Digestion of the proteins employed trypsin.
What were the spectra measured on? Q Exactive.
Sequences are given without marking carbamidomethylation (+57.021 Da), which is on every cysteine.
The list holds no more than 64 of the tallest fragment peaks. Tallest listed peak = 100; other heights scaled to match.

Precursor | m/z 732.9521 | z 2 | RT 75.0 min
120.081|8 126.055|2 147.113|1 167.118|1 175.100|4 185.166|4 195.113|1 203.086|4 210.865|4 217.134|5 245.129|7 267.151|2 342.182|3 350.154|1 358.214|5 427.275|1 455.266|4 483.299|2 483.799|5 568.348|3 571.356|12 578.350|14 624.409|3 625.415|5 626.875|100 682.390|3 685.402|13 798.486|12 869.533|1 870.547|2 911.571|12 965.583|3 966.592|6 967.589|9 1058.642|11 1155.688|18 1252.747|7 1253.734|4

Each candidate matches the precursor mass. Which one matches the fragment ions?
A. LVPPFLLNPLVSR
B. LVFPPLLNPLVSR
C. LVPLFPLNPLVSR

It is A, LVPPFLLNPLVSR. b and y ions with a match: 9 for A, 6 for B and 7 for C.

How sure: very strong
Ion assignments:
626.875  y11++
1155.688  y10
578.350  y10++
685.402  y6
571.356  y5
798.486  y7
911.571  y8
1058.642  y9
120.081  imm. F
245.129  internal-PF
1252.747  y11
358.214  internal-PFL
217.134  internal-PF-CO
455.266  internal-PPFL
185.166  a2
568.348  internal-PPFLL
342.182  internal-PPF
682.390  internal-PPFLLN
167.118  internal-PP-CO
195.113  internal-PP